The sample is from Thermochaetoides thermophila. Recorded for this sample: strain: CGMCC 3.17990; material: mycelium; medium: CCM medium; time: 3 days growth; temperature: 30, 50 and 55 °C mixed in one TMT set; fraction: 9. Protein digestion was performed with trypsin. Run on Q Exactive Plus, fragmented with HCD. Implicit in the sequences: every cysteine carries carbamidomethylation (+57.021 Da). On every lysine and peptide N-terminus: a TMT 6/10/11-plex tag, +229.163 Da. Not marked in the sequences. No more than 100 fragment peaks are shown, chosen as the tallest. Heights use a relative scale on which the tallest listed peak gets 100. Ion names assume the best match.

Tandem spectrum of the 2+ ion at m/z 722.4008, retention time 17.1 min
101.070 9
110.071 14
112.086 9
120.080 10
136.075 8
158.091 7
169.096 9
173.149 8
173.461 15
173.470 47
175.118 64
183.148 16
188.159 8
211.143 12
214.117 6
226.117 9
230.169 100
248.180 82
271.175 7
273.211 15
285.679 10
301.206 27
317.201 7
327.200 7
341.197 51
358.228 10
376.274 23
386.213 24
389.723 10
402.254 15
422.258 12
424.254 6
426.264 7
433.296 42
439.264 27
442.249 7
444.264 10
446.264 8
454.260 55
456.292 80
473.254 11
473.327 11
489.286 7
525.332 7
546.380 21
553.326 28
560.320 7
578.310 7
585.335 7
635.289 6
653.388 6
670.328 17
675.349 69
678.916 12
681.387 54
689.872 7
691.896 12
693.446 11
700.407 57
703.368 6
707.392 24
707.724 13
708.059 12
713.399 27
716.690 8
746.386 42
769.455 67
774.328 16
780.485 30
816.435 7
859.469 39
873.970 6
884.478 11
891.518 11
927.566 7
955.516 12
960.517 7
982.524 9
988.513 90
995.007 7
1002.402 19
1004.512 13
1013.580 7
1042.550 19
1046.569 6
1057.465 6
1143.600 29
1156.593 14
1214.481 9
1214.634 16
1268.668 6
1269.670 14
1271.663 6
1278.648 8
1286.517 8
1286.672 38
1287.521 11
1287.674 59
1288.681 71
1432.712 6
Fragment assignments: y1 +R 175.118 | y4 +PAL 456.292 | y5 +E 585.335 | y7 +AI 769.455 | y8 +D 884.478 | y9 +A 955.516 | y10 +S 1042.550 | y11 +T 1143.600 | b1 +A 301.206 | b2 +T 402.254 | b3 +S 489.286 | b4 +A 560.320 | b5 +D 675.349 | b6 +A 746.386 | b7 +I 859.469 | b8 +E 988.513 | b10 +PA 1156.593 | y1-17 158.091 | y2-17 271.175 | y4-17 439.264 | y6-17 681.387 | y6-17^2+ 341.197 | a1 273.211 | a8 960.517 | precursor-18^2+ 713.399 | R-17 immonium 112.086 | whole tag 230.169
Interpretation: ATSADAIEPALR (0.99)
Formula: C59[13C]4H107N16[15N]O21
Theoretical neutral mass: 1442.7932 Da
Precursor mass error: -4.3 ppm
Explained intensity: 44%
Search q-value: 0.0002
Protein match: DNA ligase (CTHT_0026720, G0S6M3)
Location: 501-512
Neutral mass: 1442.787 Da
Order taken from the database: P9-A10